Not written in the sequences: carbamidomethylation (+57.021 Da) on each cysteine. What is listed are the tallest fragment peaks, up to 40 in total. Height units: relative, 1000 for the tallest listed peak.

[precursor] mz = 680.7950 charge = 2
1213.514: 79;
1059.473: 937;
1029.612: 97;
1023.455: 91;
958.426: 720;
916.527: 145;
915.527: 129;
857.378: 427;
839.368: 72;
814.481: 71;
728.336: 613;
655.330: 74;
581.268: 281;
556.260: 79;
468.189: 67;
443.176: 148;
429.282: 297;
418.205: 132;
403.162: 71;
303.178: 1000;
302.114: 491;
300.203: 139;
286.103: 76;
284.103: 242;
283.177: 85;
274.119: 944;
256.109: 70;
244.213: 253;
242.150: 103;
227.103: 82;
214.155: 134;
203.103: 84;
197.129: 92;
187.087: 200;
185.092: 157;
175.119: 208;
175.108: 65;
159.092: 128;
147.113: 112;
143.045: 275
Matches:
- DWTTEFYDQR (high)
Modified residues: none
Elemental formula: C61H81N15O21
Calculated monoisotopic mass: 1359.5731 Da
Precursor error: +1.7 ppm
Neutral mass: 1359.575 Da
Peak annotations:
303.178  y2
274.119  a2
1059.473  y8
958.426  y7
728.336  y5
302.114  b2
857.378  y6
581.268  y4
284.103  b2-H2O
175.119  y1
185.092  int(TT-H2O)
418.205  y3
159.092  W immonium
203.103  int(TT)
839.368  y6-H2O
403.162  b3
175.108  int(TT-CO)

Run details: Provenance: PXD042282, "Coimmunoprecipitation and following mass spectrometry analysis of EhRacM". Material from Entamoeba histolytica HM-1:IMSS was analysed. The sample: strain: HM-1:IMSS; material: trophozoites; genotype: HA-EhRacM overexpression; treatment: DSP crosslinking; medium: BIS medium; extract: anti-HA co-immunoprecipitation eluate. Digested with trypsin. Instrument = Orbitrap Fusion Lumos.